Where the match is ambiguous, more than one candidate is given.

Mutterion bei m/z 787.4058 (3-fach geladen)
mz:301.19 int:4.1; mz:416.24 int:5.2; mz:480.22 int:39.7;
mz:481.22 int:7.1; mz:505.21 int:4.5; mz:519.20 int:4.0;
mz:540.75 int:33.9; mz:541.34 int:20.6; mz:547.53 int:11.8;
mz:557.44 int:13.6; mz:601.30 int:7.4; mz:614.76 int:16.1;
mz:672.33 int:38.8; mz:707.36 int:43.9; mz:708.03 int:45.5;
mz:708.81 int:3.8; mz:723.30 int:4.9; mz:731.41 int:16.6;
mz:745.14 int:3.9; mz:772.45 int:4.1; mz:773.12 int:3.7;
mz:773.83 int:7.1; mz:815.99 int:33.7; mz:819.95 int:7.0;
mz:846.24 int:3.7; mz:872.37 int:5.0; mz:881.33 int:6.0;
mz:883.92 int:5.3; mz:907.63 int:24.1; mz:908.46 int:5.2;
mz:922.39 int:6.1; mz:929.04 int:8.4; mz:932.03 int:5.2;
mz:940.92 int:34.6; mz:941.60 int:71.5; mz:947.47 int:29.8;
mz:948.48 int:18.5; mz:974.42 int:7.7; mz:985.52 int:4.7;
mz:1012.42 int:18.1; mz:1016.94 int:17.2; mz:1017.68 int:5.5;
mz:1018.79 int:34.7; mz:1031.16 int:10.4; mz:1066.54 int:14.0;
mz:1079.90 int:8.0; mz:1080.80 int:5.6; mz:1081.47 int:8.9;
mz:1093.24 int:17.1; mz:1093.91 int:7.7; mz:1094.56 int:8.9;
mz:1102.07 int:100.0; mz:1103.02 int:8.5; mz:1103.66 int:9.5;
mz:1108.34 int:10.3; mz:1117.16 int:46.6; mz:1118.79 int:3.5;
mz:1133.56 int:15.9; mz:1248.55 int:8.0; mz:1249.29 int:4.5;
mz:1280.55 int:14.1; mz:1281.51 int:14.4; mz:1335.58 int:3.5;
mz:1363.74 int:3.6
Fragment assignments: 301.19 a1, 416.24 b2, 480.22 y4, 481.22 y4 iso1, 540.75 y7²⁺, 672.33 y9²⁺, 707.36 y10²⁺, 723.30 y6, 731.41 b5, 883.92 b12²⁺, 907.63 y14²⁺, 932.03 b13-H2O²⁺, 940.92 b13²⁺, 947.47 b7, 948.48 b7 iso1, 1012.42 b15²⁺, 1016.94 y16²⁺, 1280.55 b10
Suggested sequence: [+229.1629]-VSMPSTDAFDK[+229.1629]QDAAYR (very strong, 99%)
Modified residues: a TMT 6/10/11-plex tag on the N-terminus and a TMT 6/10/11-plex tag on K11
Monoisotopic mass: 2359.1884 Da
Precursor mass error: +3.0 ppm
Protein match: Transketolase 1 (tktA, P27302)
Location: 581-597
Organism: Escherichia coli

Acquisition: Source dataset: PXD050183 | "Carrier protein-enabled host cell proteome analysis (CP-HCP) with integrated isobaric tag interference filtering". The sample material stems from Escherichia coli. Sample conditions: strain: DH5-alpha; material: cell lysate digest; medium: LB broth. The digesting enzyme was trypsin. Setup: Orbitrap Fusion, CID. Expect fragment mass errors of up to 0.5 m/z.